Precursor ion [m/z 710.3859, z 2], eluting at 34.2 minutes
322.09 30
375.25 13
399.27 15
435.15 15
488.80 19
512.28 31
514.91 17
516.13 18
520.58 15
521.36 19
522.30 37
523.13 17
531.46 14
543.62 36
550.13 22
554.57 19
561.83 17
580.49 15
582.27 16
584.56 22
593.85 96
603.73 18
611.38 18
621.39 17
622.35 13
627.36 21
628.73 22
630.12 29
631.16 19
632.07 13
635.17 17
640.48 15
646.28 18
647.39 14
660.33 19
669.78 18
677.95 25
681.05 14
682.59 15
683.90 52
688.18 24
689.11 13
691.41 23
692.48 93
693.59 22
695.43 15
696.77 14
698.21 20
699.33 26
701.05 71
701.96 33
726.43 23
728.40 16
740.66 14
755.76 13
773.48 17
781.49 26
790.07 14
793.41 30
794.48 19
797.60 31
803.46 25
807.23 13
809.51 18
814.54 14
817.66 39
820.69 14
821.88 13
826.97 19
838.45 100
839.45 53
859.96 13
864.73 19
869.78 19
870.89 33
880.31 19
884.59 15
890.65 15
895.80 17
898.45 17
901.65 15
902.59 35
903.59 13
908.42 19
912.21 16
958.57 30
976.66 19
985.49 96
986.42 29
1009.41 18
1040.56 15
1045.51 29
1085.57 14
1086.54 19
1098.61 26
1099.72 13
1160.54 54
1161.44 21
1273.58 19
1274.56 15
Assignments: 322.09 is b(3), 375.25 is y(3), 435.15 is b(4), 512.28 is y(4), 582.27 is b(5), 611.38 is y(5), 701.05 is parent-18^2, 781.49 is y(7), 838.45 is y(8), 839.45 is y(8) M+1, 908.42 is b(9), 985.49 is y(9), 986.42 is y(9) M+1, 1045.51 is b(10), 1098.61 is y(10), 1099.72 is y(10) M+1, 1160.54 is b(11), 1161.44 is b(11) M+1, 1273.58 is b(12), 1274.56 is b(12) M+1
ID: TGYLFGGLVHDIK
Assignment confidence: confident
Mods: none
Elemental formula: C67H102N16O18
Precursor error: +1.0 ppm
Matched intensity: 29%
Backbone bonds with an ion: 9 of 12
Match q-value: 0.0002
Source protein: Anion exchange protein (SLC4A1, Q2Z1P9)
Organism: Equus caballus
Precursor neutral mass: 1418.757 Da

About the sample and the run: Sample: Equus caballus. Digestion was done with trypsin. Instrument = Orbitrap Fusion. Low-resolution MS/MS; allow 0.5 m/z on fragment masses.